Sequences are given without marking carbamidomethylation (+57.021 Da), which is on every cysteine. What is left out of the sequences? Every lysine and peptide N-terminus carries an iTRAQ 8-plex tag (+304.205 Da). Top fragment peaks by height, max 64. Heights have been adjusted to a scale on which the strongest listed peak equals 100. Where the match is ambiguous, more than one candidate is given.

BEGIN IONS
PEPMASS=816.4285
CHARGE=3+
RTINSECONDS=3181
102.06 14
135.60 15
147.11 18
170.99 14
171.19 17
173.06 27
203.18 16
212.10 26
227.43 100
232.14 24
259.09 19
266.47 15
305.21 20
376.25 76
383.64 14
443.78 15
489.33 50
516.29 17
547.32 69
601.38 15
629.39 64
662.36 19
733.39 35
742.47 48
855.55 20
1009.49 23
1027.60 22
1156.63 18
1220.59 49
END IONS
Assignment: PGGLLLGDEAPNFEAN[Deamidated]TTIGR
Assignment confidence: highly likely
Formula: C100[13C]7H171N28[15N]O36
Backbone bonds with an ion: 9 of 20
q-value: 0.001
Protein match: Peroxiredoxin-6 (PRDX6, A0A452EUX2)
Organism: Capra hircus
Measured neutral mass: 2446.264 Da
Order not fixed by the main ion series: P1-L4, G7-D8, E9-A10, P11-N12, F13-E14, A15-N16, T17-I19, G20-R21
Ions assigned:
547.32 → y5
629.39 → b4
1220.59 → y11
742.47 → b5
733.39 → y7
173.06 → int(GD)
212.10 → int(PN)
232.14 → y2
1009.49 → y9
1027.60 → b8
855.55 → b6
305.21 → tag ion
102.06 → immonium E

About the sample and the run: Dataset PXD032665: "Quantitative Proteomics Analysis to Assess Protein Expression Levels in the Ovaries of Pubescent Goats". The sample material stems from Capra hircus. Protease for the digest: trypsin. The spectra were recorded on Q Exactive HF.